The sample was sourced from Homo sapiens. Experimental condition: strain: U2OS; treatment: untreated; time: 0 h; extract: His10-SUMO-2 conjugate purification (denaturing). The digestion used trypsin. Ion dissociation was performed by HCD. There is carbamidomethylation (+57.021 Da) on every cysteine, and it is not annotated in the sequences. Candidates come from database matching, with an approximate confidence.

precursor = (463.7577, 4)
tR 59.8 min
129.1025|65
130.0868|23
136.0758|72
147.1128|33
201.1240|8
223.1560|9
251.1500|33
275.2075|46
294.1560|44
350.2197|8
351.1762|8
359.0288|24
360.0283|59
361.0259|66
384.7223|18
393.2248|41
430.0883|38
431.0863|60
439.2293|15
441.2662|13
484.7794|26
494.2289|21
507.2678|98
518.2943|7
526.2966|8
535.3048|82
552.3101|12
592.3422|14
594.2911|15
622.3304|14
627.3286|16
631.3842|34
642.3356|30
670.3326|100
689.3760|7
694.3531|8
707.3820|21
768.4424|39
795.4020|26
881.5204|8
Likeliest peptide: [+43.0058]-LHVNYLTSLHLQDKK
Reliability: 99%
Calculated mass: 1851.0003 Da; Precursor mass error: +0.8 ppm; Intensity explained: 68%; Protein's organism: Homo sapiens; Order not shown by the fragments: L1-H2, Q12-D13
Peak labels: a1 at 129.10, y1-NH3 at 130.09, imm(Y) at 136.08, y1 at 147.11, int SL at 201.12, int LH-CO at 223.16, int LH at 251.15, y2 at 275.21, b2 at 294.16, int HVN at 351.18, y6++ at 384.72, b3 at 393.22, int TSLH at 439.23, y7++ at 441.27, y8++ at 484.78, b4 at 507.27, y4 at 518.29, y9-H2O++ at 526.30, y9++ at 535.30, y5 at 631.38, a5 at 642.34, b5 at 670.33, y6 at 768.44, y7 at 881.52